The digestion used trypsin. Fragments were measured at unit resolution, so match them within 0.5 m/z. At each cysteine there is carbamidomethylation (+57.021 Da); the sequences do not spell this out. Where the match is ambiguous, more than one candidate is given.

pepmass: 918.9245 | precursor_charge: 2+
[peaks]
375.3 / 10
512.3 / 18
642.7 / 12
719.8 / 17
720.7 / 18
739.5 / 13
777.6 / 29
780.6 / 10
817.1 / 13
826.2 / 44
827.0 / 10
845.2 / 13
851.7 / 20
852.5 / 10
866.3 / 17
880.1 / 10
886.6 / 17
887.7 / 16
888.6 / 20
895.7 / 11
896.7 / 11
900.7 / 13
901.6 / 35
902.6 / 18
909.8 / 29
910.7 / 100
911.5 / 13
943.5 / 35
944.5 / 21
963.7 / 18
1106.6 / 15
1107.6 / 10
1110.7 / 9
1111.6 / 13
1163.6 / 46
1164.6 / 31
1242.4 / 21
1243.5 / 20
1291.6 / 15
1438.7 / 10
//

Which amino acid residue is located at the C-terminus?
That is arginine (R).

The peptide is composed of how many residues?
The peptide is 15 residues long.

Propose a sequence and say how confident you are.
WPDFQGYGFNLHAER
Chance of being right: 99%

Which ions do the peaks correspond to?
y3+ = 375.3, y4+ = 512.3, y12++ = 719.8, y6+ = 739.5, y13++ = 777.6, y14++ = 826.2, y7+ = 886.6, p-H2O++ = 909.8, y8+ = 943.5, y8+ 13C = 944.5, y9+ = 1106.6, y9+ 13C = 1107.6, y10+ = 1163.6, y10+ 13C = 1164.6, y11+ = 1291.6, y12+ = 1438.7

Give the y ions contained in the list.
y3, y4, y6, y7, y8, y9, y10, y11, y12, y13 and y14.